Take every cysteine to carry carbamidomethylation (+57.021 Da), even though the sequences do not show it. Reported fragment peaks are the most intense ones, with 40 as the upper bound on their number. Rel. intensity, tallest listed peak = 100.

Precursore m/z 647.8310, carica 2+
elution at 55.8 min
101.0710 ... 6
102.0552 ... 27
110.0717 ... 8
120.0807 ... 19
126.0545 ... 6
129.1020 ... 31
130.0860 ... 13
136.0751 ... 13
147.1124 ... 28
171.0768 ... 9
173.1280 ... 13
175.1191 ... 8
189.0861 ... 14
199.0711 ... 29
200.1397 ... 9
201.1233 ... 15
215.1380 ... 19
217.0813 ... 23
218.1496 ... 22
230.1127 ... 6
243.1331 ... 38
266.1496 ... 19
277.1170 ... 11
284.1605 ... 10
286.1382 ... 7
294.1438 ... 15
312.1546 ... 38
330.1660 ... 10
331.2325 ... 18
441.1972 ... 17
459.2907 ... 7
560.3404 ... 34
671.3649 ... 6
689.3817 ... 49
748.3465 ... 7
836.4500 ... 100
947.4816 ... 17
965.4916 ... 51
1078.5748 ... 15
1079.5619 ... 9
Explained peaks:
147.1124	y1
218.1496	y2
331.2325	y3
459.2907	y4
560.3404	y5
689.3817	y6
836.4500	y7
965.4916	y8
1078.5748	y9
217.0813	b2
330.1660	b3
129.1020	y1-H2O
130.0860	y1-NH3
200.1397	y2-H2O
201.1233	y2-NH3
671.3649	y6-H2O
947.4816	y8-H2O
199.0711	b2-H2O
312.1546	b3-H2O
441.1972	b4-H2O
102.0552	a1
189.0861	a2
215.1380	int LE-CO
230.1127	int TQ
243.1331	int LE
277.1170	int EF
101.0710	Imm-Q
120.0807	Imm-F
Candidates, best first:
#1 ESLEFETQLAK (confidence 0.99)
Chemical formula: C57H91N13O21
Monoisotopic mass: 1293.6452 Da
Intensity explained: 84%
Backbone bonds with an ion: 9 of 10
Protein match: Uncharacterized protein (100114362, A0A7M7H0Y5)
Species: Nasonia vitripennis
Residues whose order the peaks leave open: E1-S2

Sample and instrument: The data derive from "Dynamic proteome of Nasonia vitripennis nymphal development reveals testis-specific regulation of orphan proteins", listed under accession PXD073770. Sample organism: Nasonia vitripennis. Protein digestion was performed with trypsin. Note that the instrument was Q Exactive HF.